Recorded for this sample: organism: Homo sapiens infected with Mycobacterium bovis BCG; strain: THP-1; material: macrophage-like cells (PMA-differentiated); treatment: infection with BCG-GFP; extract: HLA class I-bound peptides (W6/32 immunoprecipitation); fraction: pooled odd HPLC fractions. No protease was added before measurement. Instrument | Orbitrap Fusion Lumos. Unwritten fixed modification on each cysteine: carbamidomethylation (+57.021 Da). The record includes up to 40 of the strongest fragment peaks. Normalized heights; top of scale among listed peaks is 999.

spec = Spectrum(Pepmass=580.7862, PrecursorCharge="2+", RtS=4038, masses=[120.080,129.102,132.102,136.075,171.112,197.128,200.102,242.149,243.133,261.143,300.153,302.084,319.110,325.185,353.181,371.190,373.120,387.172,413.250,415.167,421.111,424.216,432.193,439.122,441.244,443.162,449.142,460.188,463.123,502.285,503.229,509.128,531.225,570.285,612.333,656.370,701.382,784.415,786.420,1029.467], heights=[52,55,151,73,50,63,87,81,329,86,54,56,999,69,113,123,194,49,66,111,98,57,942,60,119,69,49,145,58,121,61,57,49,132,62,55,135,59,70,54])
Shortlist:
1. AGAEQAMAGLEL: 0.90
PTMs: none; Elemental formula: C48H81N13O18S; Calculated mass: 1159.5543 Da; Mass error: +3.0 ppm; Matched intensity: 16%; Bonds covered: 4 of 11
Assignments: y1 (132.102); b3 (200.102); y2-H2O (243.133); y2 (261.143); y5 (502.285); b11 (1029.467)